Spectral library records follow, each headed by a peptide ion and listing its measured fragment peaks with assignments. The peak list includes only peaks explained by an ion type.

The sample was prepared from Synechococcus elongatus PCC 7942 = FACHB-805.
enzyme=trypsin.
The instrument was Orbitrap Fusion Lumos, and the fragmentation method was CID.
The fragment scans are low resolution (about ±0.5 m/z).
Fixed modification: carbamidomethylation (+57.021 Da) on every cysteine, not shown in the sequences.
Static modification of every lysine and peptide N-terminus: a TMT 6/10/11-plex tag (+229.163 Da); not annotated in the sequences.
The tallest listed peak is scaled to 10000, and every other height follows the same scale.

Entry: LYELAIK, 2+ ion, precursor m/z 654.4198
<p m="315.28" h="2117"/> "a1"
<p m="343.21" h="5396"/> "b1"
<p m="376.28" h="8042"/> "y1"
<p m="377.25" h="1584"/> "y1 isotope"
<p m="489.38" h="4890"/> "y2"
<p m="506.32" h="4023"/> "b2"
<p m="560.43" h="6055"/> "y3"
<p m="561.43" h="1738"/> "y3 isotope"
<p m="635.38" h="10000"/> "b3"
<p m="636.32" h="4180"/> "b3 isotope"
<p m="645.65" h="4429"/> "p-H2O²⁺"
<p m="673.49" h="6011"/> "y4"
<p m="674.52" h="2542"/> "y4 isotope"
<p m="748.46" h="4377"/> "b4"
<p m="749.48" h="1416"/> "b4 isotope"
<p m="802.49" h="3545"/> "y5"
<p m="803.51" h="1851"/> "y5 isotope"
<p m="819.49" h="7300"/> "b5"
<p m="820.49" h="2372"/> "b5 isotope"
<p m="932.69" h="3201"/> "b6"
<p m="933.57" h="2089"/> "b6 isotope"
<p m="965.61" h="6611"/> "y6"
<p m="966.60" h="4119"/> "y6 isotope"
Assignment confidence: 0.99

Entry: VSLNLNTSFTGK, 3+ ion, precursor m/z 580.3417
<p m="376.45" h="1119"/> "y1"
<p m="426.43" h="1412"/> "y6-H2O²⁺"
<p m="433.32" h="7558"/> "y2"
<p m="434.32" h="747"/> "y2 isotope"
<p m="477.54" h="1111"/> "b7-H2O²⁺"
<p m="483.43" h="648"/> "y7-H2O²⁺"
<p m="486.25" h="3681"/> "b7²⁺"
<p m="520.93" h="6069"/> "b8-H2O²⁺"
<p m="534.38" h="6676"/> "y3"
<p m="535.34" h="1096"/> "y3 isotope"
<p m="594.48" h="5701"/> "b9-H2O²⁺"
<p m="603.62" h="835"/> "b9²⁺"
<p m="643.43" h="1121"/> "b4"
<p m="645.06" h="2514"/> "b10-H2O²⁺"
<p m="654.00" h="10000"/> "b10²⁺"
<p m="663.46" h="2280"/> "y4-H2O"
<p m="673.44" h="1097"/> "b11-H2O²⁺"
<p m="681.38" h="3053"/> "y4"
<p m="750.44" h="1576"/> "y5-H2O"
<p m="756.51" h="995"/> "b5"
<p m="768.49" h="862"/> "y5"
<p m="870.60" h="1362"/> "b6"
<p m="971.67" h="790"/> "b7"
<p m="1040.66" h="649"/> "b8-H2O"
<p m="1058.68" h="788"/> "b8"
Assignment confidence: 0.99

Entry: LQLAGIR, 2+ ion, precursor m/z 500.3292
<p m="158.12" h="1554"/> "y1-NH3"
<p m="175.10" h="4412"/> "y1"
<p m="315.32" h="2981"/> "a1"
<p m="328.25" h="2812"/> "y3-NH3"
<p m="343.14" h="4004"/> "b1"
<p m="416.18" h="1999"/> "y4"
<p m="471.31" h="5574"/> "b2"
<p m="491.55" h="8829"/> "p-H2O²⁺"
<p m="529.37" h="2845"/> "y5"
<p m="584.45" h="4557"/> "b3"
<p m="585.50" h="1688"/> "b3 isotope"
<p m="640.44" h="1670"/> "y6-NH3"
<p m="655.47" h="7834"/> "b4"
<p m="656.46" h="2534"/> "b4 isotope"
<p m="657.39" h="7363"/> "y6"
<p m="658.40" h="3914"/> "y6 isotope"
<p m="712.43" h="10000"/> "b5"
<p m="713.48" h="4272"/> "b5 isotope"
<p m="825.51" h="9699"/> "b6"
<p m="826.55" h="4272"/> "b6 isotope"
Assignment confidence: 0.99

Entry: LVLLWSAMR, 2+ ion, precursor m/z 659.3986
<p m="315.34" h="3181"/> "a1"
<p m="343.31" h="8532"/> "b1"
<p m="442.42" h="9003"/> "b2"
<p m="443.40" h="1787"/> "b2 isotope"
<p m="464.28" h="2124"/> "y4"
<p m="555.51" h="10000"/> "b3"
<p m="556.51" h="2632"/> "b3 isotope"
<p m="668.61" h="8972"/> "b4"
<p m="669.59" h="3085"/> "b4 isotope"
<p m="763.49" h="5124"/> "y6"
<p m="764.46" h="2008"/> "y6 isotope"
<p m="854.67" h="3419"/> "b5"
<p m="855.67" h="1747"/> "b5 isotope"
<p m="876.62" h="9969"/> "y7"
<p m="877.61" h="4315"/> "y7 isotope"
<p m="941.68" h="2809"/> "b6"
<p m="942.76" h="1484"/> "b6 isotope"
<p m="975.65" h="9793"/> "y8"
<p m="976.66" h="5509"/> "y8 isotope"
<p m="994.72" h="3016"/> "b7-H2O"
<p m="995.73" h="1594"/> "b7-H2O isotope"
<p m="1012.75" h="2497"/> "b7"
<p m="1013.75" h="1481"/> "b7 isotope"
<p m="1143.79" h="2124"/> "b8"
Assignment confidence: 0.99

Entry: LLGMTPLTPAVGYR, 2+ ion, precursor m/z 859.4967
<p m="315.26" h="1249"/> "a1"
<p m="343.24" h="3201"/> "b1"
<p m="456.37" h="2410"/> "b2"
<p m="513.42" h="2461"/> "b3"
<p m="616.49" h="906"/> "a4"
<p m="644.46" h="3914"/> "b4"
<p m="662.49" h="2651"/> "y6"
<p m="663.44" h="851"/> "y6 isotope"
<p m="717.43" h="888"/> "a5"
<p m="745.48" h="7866"/> "b5"
<p m="746.50" h="2700"/> "b5 isotope"
<p m="763.46" h="849"/> "y7"
<p m="850.67" h="3049"/> "p-H2O²⁺"
<p m="955.62" h="1243"/> "b7"
<p m="956.66" h="852"/> "b7 isotope"
<p m="973.63" h="10000"/> "y9"
<p m="974.61" h="4487"/> "y9 isotope"
<p m="1056.70" h="2668"/> "b8"
<p m="1057.68" h="1487"/> "b8 isotope"
<p m="1074.61" h="3435"/> "y10"
<p m="1075.71" h="1846"/> "y10 isotope"
<p m="1205.65" h="1302"/> "y11"
<p m="1206.64" h="742"/> "y11 isotope"
<p m="1262.72" h="4233"/> "y12"
<p m="1263.71" h="3342"/> "y12 isotope"
<p m="1375.75" h="3811"/> "y13"
<p m="1376.78" h="2957"/> "y13 isotope"
Assignment confidence: 0.99